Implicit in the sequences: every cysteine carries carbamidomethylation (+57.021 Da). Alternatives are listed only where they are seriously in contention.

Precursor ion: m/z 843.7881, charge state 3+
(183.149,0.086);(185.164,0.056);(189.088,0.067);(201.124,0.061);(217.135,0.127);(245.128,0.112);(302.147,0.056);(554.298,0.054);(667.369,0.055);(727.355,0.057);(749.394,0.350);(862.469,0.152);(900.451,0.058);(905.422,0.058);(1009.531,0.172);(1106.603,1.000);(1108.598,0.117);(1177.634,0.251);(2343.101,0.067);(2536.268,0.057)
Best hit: STNPIIMIGPGTGIAPFIGFIQER
Confidence: highly likely
Modified residues: none; Calculated monoisotopic mass: 2528.3461 Da; Precursor error: -1.4 ppm; Share of listed intensity explained: 74%; Bond coverage: 6 of 23; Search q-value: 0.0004; From protein: P450 (Cytochrome) oxidoreductase b isoform X1 (porb, A0AC58HA80); Residues: 517-540; Taxon: Danio rerio; Observed mass: 2528.342 Da; Order not shown by the fragments: S1-T2, N3-I14, G19-R24
Peak assignments:
(183.149,0.086) none;(185.164,0.056) none;(189.088,0.067) b2;(201.124,0.061) none;(217.135,0.127) PF-CO internal;(245.128,0.112) PF internal;(302.147,0.056) none;(554.298,0.054) none;(667.369,0.055) none;(727.355,0.057) none;(749.394,0.350) y6;(862.469,0.152) y7;(900.451,0.058) none;(905.422,0.058) none;(1009.531,0.172) y8;(1106.603,1.000) y9;(1108.598,0.117) none;(1177.634,0.251) y10;(2343.101,0.067) none;(2536.268,0.057) none

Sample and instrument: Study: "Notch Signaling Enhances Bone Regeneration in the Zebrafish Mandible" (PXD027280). The sample was sourced from Danio rerio. Proteolytic enzyme: trypsin. MS used: Q Exactive HF. The software merged each recognised isotope cluster into one peak at charge 1.